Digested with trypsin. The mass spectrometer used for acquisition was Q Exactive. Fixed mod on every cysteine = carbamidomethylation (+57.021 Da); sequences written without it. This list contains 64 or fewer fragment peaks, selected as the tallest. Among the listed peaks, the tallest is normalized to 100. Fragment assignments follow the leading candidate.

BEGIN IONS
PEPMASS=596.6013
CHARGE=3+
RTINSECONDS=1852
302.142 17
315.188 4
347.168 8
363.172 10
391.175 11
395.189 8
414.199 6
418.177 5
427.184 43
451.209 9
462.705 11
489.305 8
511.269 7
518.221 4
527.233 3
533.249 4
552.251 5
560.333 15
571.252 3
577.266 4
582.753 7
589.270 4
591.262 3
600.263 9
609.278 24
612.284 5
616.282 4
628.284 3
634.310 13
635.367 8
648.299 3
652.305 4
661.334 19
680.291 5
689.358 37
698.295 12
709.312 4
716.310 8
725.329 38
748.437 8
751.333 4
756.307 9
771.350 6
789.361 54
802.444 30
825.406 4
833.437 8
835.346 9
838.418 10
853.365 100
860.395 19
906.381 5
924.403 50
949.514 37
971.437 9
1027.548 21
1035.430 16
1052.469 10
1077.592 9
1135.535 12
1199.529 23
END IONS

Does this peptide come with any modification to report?
Yes, this peptide carries oxidation on M11.

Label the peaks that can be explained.
451.209: y(4)
552.251: y(5) +T
609.278: y(6) +G
756.307: y(7) +M[Oxidation]
853.365: y(8) +P
427.184: y(8)++
924.403: y(9) +A
462.705: y(9)++
1052.469: y(10) +Q
1199.529: y(11) +F
600.263: y(11)++
589.270: b(6)
591.262: y(6)-H2O
789.361: y(8)-CH4SO
835.346: y(8)-H2O
395.189: y(8)-CH4SO++
418.177: y(8)-H2O++
906.381: y(9)-H2O
1035.430: y(10)-NH3
518.221: y(10)-NH3++
1135.535: y(11)-CH4SO
571.252: b(6)-H2O

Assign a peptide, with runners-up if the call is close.
- GMVDSVFQAPM[Oxidation]GTGTHH: 98%